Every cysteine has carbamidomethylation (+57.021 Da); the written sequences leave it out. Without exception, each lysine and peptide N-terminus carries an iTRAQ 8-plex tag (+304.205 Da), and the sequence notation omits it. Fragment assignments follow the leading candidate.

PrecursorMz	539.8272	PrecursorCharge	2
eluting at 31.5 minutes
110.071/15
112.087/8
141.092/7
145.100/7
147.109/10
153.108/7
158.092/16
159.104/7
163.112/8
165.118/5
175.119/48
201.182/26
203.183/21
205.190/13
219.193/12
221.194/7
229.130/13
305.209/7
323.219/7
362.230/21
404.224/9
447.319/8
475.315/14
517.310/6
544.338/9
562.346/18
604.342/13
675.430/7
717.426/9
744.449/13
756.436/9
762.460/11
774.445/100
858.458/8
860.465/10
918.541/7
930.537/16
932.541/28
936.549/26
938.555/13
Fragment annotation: 175.119: y1+; 362.230: b1+; 562.346: b3+; 158.092: y1-NH3+; 475.315: b2+; 604.342: y6+; 744.449: b5-H2O+; 229.130: y2-NH3+; 762.460: b5+; 717.426: y7+; 544.338: b3-H2O+; 404.224: y4+; 112.087: imm(R-NH3); 447.319: a2+; 305.209: intact tag; 675.430: b4+; 517.310: y5+
Putative IDs: {"GLSLSAAR": 0.99}
Chemical formula: C39[13C]7H83N14[15N]O14 | Calculated mass: 1077.6449 Da | Cleavages seen: 6 of 7 | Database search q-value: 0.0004 | Precursor neutral mass: 1077.640 Da | Residues the ladder does not order: none

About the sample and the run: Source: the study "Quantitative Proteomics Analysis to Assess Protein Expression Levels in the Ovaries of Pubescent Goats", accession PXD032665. Taxonomy: Capra hircus. The sample: strain: Anhui white goat; material: ovary; itraq mix: prepubertal and pubertal ovaries. Proteins were subjected to digestion with trypsin. Spectra from Q Exactive HF.